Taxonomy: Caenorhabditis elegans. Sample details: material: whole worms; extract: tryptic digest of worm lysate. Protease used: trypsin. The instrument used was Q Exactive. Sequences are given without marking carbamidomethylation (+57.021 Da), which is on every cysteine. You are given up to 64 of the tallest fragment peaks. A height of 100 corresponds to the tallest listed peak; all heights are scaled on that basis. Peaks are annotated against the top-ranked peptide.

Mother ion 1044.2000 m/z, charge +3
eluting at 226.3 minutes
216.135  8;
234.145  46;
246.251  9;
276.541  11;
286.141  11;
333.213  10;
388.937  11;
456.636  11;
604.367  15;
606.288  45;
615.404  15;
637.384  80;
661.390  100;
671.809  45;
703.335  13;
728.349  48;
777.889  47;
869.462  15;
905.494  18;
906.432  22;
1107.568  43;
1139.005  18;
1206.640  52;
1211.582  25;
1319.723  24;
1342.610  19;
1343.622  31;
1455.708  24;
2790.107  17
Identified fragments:
y2-H2O	216.135
y2	234.145
internal-VGE	286.141
y3	333.213
y6	604.367
y7	661.390
y11	1107.568
y12	1206.640
y13	1319.723
b12	1342.610
b12 isotope	1343.622
Proposed peptide: FGEGPPQQELQMIVGEALVDSMLGSLAVSK
Certainty: fairly confident
Alternative assignments: none found
Modifications: none
Precursor mass error: +1.8 ppm
Share of listed intensity explained: 43%
Backbone bonds with an ion: 8 of 29
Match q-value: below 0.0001
Protein match: Proteasome component Ecm29 N-terminal domain-containing protein (ecps-1, Q18983)
Order not fixed by the main ion series: F1-M12, I13-A17, D20-L23, S25-A27, S29-K30